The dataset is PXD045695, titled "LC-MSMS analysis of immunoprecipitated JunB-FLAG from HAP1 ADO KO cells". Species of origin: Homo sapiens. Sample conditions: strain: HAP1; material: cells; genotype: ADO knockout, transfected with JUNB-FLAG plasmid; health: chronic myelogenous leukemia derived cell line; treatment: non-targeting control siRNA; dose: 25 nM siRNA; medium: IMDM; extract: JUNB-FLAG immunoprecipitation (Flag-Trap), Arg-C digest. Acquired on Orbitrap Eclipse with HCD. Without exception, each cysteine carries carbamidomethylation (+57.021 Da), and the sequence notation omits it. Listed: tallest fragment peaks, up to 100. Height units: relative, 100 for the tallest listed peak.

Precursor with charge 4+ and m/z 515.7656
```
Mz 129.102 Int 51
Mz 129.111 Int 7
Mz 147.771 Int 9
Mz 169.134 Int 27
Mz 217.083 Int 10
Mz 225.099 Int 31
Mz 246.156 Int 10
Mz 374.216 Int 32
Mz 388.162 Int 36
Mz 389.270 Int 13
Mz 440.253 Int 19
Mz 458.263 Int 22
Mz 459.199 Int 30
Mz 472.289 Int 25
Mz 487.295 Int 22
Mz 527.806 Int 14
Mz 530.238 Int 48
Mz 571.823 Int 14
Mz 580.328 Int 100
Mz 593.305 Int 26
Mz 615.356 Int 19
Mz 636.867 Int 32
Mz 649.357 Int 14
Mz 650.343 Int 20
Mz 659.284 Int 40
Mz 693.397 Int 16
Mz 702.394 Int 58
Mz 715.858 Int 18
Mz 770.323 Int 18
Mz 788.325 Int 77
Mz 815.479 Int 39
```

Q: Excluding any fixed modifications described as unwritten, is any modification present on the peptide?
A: No modifications to list.

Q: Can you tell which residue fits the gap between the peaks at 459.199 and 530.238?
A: The gap equals 71.039 and corresponds to alanine (A), which has a residue mass of 71.037.

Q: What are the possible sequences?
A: SHYAAEEISEKLSQLQAR - confident

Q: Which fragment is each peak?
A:
SE internal 217.083
b2 225.099
y2 246.156
y3 374.216
b3 388.162
ISEK internal 458.263
b4 459.199
y8++ 472.289
y4 487.295
y9-H2O++ 527.806
b5 530.238
y10++ 580.328
y5 615.356
y11++ 636.867
b6 659.284
y6 702.394
b7-H2O 770.323
b7 788.325
y7 815.479

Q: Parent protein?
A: Spectrin beta chain, non-erythrocytic 2 (SPTBN2, O15020), residues 1977 to 1994.

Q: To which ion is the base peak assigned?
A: m/z 580.328, ion y10++, the last 10 residues (SEKLSQLQAR), charge 2+.